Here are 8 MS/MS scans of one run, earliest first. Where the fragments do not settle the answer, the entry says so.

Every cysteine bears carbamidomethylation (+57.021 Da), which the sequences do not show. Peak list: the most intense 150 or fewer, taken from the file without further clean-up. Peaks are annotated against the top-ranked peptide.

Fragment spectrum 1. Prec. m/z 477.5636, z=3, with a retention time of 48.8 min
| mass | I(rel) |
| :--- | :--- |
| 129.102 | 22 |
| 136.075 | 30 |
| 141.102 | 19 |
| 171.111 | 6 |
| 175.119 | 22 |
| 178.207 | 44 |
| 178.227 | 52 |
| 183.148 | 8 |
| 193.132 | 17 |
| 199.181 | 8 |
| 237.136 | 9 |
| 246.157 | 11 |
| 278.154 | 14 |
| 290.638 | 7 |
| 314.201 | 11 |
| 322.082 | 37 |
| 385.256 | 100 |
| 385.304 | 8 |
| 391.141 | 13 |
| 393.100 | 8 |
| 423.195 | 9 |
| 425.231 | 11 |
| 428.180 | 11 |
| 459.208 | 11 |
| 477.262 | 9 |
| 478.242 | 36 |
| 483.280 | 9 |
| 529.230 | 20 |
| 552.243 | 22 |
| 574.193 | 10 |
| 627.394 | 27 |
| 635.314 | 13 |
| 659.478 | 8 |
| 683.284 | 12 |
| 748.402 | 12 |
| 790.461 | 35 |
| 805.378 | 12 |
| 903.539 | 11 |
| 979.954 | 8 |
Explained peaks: y2 +MK 278.15, y4 +K[GG]D 635.31, y5 +L 748.40, b2 +HV 237.14, b4 +AD 423.20, b5 +E 552.24, b6 +M 683.28, y1-H2O 129.10
Candidate sequences: {"HVADEMLK[GG]DMK": "fairly high, 90%"}
Theoretical neutral mass: 1429.6694 Da; Precursor error: -0.3 ppm; Bond coverage: 6 of 10; Source protein: Adenylate cyclase type 3 (ADCY3, O60266); Protein positions: 286-296; Organism: Homo sapiens; Order not fixed by the main ion series: H1-V2, A3-D4, K8-D9, M10-K11

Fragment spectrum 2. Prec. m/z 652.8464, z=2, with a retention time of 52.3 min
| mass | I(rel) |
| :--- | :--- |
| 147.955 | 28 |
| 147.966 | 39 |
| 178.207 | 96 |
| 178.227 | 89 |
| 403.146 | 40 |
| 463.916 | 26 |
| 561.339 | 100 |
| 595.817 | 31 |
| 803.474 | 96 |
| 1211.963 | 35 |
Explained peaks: y5 561.34, y6 +K[GG] 803.47, b4 403.15
Candidate sequences: {"SDEAVK[GG]PFGLK": "fairly high, 90%"}
Theoretical neutral mass: 1303.6772 Da; Precursor error: +0.8 ppm; Bond coverage: 3 of 10; Source protein: Fatty acid synthase (FASN, P49327); Protein positions: 523-533; Organism: Homo sapiens; Order not fixed by the main ion series: S1-A4, P7-K11

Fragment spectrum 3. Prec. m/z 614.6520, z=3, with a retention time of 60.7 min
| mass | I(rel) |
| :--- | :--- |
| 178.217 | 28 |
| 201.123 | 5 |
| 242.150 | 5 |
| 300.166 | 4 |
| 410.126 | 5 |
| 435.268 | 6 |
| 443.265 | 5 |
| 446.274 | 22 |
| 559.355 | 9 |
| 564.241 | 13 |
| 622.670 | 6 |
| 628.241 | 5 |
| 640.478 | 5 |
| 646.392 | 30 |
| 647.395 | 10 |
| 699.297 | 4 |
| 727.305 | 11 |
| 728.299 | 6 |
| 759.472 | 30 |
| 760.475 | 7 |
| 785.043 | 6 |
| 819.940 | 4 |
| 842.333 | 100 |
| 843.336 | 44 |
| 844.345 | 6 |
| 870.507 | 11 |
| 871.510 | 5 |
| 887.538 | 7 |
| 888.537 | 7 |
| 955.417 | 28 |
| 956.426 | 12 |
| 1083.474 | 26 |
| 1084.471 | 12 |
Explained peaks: y3 +K[GG]GK 446.27, y4 +I 559.36, y5 +S 646.39, y6 +L 759.47, y7 +Q 887.54, b4 564.24, b5 +Y 727.31, b6 +D 842.33, b7 +I 955.42, b8 +Q 1083.47, y7-NH3 870.51, y7-H2O^2+ 435.27, internal LS 201.12, internal IQ 242.15, internal K[GG]G 300.17, internal SIK[GG] 443.27, y5 isotope 647.40, y6 isotope 760.48, b6 isotope 843.34, b6 2nd isotope 844.35, y7-NH3 isotope 871.51, y7 isotope 888.54, b7 isotope 956.43, b8 isotope 1084.47
Candidate sequences: {"REDYYDIQLSIK[GG]GK": "high, 99%"}
Theoretical neutral mass: 1840.9319 Da; Precursor error: +1.2 ppm; Bond coverage: 8 of 13; Source protein: Ubiquitin carboxyl-terminal hydrolase 7 (USP7, Q93009); Protein positions: 344-357; Organism: Homo sapiens; Order not fixed by the main ion series: R1-Y4, K12-K14

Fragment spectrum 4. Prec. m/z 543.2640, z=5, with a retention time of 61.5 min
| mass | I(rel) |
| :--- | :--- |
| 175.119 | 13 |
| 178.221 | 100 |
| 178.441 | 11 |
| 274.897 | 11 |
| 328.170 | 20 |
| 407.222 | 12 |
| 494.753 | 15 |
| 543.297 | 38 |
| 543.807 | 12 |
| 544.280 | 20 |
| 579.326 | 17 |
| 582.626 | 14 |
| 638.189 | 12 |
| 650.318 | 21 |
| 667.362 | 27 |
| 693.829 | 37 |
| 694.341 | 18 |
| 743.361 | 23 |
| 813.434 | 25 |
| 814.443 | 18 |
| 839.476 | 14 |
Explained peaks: y1 +R 175.12, y5 579.33, y7 +PH 813.43, y7^2+ 407.22, y11^2+ 650.32, y12^2+ +S 693.83, y13^2+ +V 743.36, y7 isotope 814.44
Candidate sequences: {"VYMGHGGK[GG]PWVSDFSHPHYLAGR": "fairly high, 90%"}
Theoretical neutral mass: 2711.2816 Da; Precursor error: +0.8 ppm; Bond coverage: 6 of 22; Source protein: Cytosolic non-specific dipeptidase (CNDP2, Q96KP4); Protein positions: 376-398; Organism: Homo sapiens; Order not fixed by the main ion series: V1-W10, D13-H16, P17-H18, Y19-G22

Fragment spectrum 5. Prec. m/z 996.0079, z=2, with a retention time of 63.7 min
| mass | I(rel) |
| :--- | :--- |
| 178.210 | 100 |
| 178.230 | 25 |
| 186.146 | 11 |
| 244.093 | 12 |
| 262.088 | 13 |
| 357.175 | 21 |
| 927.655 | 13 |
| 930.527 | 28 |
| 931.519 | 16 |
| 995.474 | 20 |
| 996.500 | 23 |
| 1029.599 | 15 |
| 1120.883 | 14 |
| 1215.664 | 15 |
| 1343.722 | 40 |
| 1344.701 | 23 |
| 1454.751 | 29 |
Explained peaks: y7 930.53, y8 +V 1029.60, y10 +DA 1215.66, y12 +GA 1343.72, b3 +IDQ 357.18, y13-NH3 1454.75, internal DQ 244.09
Candidate sequences: {"IDQYQGADAVGLEEK[GG]IK": "fairly high, 85%"}
Theoretical neutral mass: 1990.0007 Da; Precursor error: +0.3 ppm; Bond coverage: 5 of 16; Source protein: Thioredoxin-like protein 1 (TXNL1, O43396); Protein positions: 88-104; Organism: Homo sapiens; Order not fixed by the main ion series: I1-Q3, Y4-Q5, G6-A7, D8-A9, G11-K17

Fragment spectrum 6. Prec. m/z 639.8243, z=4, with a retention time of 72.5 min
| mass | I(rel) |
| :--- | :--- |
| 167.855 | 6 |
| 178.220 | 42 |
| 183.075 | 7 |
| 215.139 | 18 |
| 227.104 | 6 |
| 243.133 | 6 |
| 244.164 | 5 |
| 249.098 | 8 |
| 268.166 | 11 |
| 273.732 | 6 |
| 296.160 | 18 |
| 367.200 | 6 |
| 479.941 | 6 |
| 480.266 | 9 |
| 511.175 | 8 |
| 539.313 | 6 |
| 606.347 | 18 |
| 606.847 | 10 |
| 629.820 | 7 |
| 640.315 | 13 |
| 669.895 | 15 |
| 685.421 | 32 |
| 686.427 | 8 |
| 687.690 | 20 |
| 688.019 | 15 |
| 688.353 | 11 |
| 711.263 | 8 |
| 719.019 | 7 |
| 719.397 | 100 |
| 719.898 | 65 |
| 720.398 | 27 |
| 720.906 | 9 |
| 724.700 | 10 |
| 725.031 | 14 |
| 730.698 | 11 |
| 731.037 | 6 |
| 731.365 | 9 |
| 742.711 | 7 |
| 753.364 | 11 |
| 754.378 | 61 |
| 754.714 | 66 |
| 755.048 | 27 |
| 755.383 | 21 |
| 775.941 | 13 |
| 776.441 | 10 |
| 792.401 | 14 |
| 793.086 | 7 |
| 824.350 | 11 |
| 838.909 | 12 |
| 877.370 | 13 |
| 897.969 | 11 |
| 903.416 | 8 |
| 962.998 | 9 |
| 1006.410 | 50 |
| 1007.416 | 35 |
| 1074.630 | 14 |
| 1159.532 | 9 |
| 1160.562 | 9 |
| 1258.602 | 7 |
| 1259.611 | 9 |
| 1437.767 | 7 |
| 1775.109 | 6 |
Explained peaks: y6 685.42, y8 +FK[GG] 1074.63, y9^2+ +H 606.35, y11 +PE 1437.77, y11^2+ 719.40, y11^3+ 479.94, y12^2+ +L 775.94, y14^2+ +DE 897.97, y16^3+ +HE 687.69, y17^3+ +E 730.70, y18^3+ +A 754.38, b2 +[Gln->pyro-Glu]-QA 183.08, b3 +L 296.16, b4 +A 367.20, b8 877.37, b9 +E 1006.41, a3 268.17, internal EL-CO 215.14, internal PE 227.10, internal EL 243.13, internal EHED 511.18, internal PEHFK[GG] 753.36, y9^2+ isotope 606.85, y6 isotope 686.43, y16^3+ isotope 688.02, y16^3+ 2nd isotope 688.35, y11^2+ isotope 719.90, y11^2+ 2nd isotope 720.40, y11^2+ 3rd isotope 720.91, y17^3+ isotope 731.04, y17^3+ 2nd isotope 731.37, y18^3+ isotope 754.71, y18^3+ 2nd isotope 755.05, y18^3+ 3rd isotope 755.38, y12^2+ isotope 776.44, b9 isotope 1007.42
Candidate sequences: {"[Gln->pyro-Glu]-QALAEHEDELPEHFK[GG]PSQLIK": "fairly high, 95%"}
Theoretical neutral mass: 2555.2656 Da; Precursor error: +1.0 ppm; Bond coverage: 11 of 20; Source protein: Lysine-specific demethylase PHF2 (PHF2, O75151); Protein positions: 413-433; Organism: Homo sapiens; Order not fixed by the main ion series: Q1-A2, H6-E7, P11-E12, F14-K15, P16-K21

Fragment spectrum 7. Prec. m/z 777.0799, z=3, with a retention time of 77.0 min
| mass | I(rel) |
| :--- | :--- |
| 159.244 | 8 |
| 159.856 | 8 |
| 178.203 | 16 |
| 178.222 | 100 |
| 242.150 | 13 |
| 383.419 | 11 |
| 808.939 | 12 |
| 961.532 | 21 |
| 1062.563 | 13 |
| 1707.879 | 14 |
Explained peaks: y8 961.53, y9 +T 1062.56, y15^2+ 808.94, b3 +AGL 242.15
Candidate sequences: {"AGLLTEQAPGDTLTAVESK[GG]VSK": "low, 55%", "AGLLTEQAPGDTLTAVESKVSK[GG]": "very low, 5%"}
The site of the modification is ambiguous.

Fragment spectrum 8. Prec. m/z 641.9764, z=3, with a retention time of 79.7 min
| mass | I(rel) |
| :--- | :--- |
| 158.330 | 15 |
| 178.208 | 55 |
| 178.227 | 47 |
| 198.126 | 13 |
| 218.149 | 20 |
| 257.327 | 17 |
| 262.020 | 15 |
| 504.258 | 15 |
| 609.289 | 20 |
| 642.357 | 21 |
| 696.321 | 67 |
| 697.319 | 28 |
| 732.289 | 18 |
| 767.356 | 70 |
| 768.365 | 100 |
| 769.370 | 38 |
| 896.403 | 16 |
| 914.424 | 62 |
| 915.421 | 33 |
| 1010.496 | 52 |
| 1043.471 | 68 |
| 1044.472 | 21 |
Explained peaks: y2 +AK 218.15, y5 +FED 609.29, y6 +S 696.32, y7 +A 767.36, y8 +F 914.42, y9 +E 1043.47, b6 768.37, b8 +IE 1010.50, y6 isotope 697.32, b6 isotope 769.37, y8 isotope 915.42, y9 isotope 1044.47
Candidate sequences: {"SK[GG]GYAFIEFASFEDAK": "fairly high, 90%"}
Theoretical neutral mass: 1922.9050 Da; Precursor error: +1.2 ppm; Bond coverage: 7 of 15; Source protein: Nucleolin (NCL, P19338); Protein positions: 522-537; Organism: Homo sapiens; Order not fixed by the main ion series: S1-F6, F12-D14, A15-K16

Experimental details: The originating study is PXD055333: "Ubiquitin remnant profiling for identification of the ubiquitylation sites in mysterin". Biological source: Homo sapiens. HEK293T lysates trypsin-digested; K-ε-GG ubiquitin remnant peptides enriched (PTMScan kit); EASY-nLC 1200 C18 120-min gradient; Orbitrap Fusion Lumos DDA, HCD 30%. Recorded for this sample: strain: HEK293T; material: cells; genotype: mysterin RING finger and ATPase mutant (H4014N/K2426A/K2775A) overexpression; extract: K-ε-GG ubiquitin remnant peptide enrichment. Digestion protease: trypsin. These are HCD spectra acquired on Orbitrap Fusion Lumos.